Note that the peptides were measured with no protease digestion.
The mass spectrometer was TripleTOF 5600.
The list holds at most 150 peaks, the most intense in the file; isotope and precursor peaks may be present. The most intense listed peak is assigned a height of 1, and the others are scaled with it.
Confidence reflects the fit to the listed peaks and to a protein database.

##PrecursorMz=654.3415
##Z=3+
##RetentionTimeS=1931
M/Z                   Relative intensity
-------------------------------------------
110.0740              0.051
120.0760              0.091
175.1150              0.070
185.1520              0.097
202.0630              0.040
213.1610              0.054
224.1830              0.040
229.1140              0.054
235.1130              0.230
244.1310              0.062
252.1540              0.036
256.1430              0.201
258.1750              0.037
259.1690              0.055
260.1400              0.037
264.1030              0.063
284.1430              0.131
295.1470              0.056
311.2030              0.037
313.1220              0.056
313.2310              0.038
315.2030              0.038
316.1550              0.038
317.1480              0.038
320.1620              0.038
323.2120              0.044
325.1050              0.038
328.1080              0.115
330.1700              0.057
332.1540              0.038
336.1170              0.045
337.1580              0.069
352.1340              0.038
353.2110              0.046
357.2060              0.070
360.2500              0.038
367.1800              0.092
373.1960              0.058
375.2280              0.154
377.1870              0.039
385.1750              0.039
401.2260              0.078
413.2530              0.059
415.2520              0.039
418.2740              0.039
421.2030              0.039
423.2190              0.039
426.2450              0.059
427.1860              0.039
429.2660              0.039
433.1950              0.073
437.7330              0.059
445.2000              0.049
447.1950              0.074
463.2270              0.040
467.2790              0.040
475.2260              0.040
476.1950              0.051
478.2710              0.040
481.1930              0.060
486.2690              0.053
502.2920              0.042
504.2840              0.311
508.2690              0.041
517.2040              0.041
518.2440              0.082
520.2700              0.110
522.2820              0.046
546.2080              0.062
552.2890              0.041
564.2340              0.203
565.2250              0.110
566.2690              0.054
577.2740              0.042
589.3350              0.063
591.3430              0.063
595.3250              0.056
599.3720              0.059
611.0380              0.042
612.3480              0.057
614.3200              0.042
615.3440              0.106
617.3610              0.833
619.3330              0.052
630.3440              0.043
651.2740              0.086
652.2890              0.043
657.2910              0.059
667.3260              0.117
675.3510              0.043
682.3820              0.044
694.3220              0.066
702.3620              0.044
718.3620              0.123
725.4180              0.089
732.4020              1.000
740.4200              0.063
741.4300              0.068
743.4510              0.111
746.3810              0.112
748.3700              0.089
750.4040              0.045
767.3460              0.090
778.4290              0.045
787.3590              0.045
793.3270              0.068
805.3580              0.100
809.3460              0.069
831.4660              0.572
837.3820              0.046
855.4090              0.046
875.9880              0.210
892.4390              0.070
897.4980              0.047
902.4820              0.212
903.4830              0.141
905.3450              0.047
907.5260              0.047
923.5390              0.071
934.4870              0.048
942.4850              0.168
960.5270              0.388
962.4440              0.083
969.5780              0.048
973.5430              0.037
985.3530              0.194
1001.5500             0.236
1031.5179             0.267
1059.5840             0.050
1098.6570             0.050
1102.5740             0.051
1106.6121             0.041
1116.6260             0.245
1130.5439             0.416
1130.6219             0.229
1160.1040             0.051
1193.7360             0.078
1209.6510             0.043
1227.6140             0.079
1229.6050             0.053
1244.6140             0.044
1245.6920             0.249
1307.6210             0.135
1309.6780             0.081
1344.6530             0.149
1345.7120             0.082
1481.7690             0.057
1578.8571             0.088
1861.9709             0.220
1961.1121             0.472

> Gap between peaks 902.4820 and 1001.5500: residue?
They sit 99.0680 apart, and that matches valine (V) (residue mass 99.0684).

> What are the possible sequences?
VPWPHVEGVEVDLESIR [fairly high]

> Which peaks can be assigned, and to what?
110.0740: H immonium
175.1150: y1
244.1310: y4-NH3^2
256.1430: internal PW-CO
284.1430: internal PW
330.1700: internal LES
375.2280: y3
421.2030: internal WPH
423.2190: b7^2
445.2000: internal DLES
486.2690: y4-H2O
504.2840: y4
520.2700: internal WPHV
599.3720: y5-H2O
614.3200: y11-H2O^2
615.3440: b11^2
617.3610: y5
619.3330: internal PHVEGV
732.4020: y6
746.3810: internal PWPHVE
831.4660: y7
837.3820: b15^2
902.4820: b8
903.4830: b8 isotope
942.4850: y8-H2O
960.5270: y8
973.5430: a9
1001.5500: b9
1059.5840: y9
1102.5740: a10
1116.6260: y10
1130.5439: b10
1227.6140: y11-H2O
1229.6050: b11
1245.6920: y11
1344.6530: b12
1481.7690: y13
1578.8571: y14
1861.9709: y16

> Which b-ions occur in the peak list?
b7, b8, b9, b10, b11, b12 and b15.

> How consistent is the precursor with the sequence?
theoretical_mz=654.3424; error=-1.4 ppm.

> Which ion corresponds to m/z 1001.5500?
m/z 1001.5500, ion b9, the first 9 residues (VPWPHVEGV), charge 1+.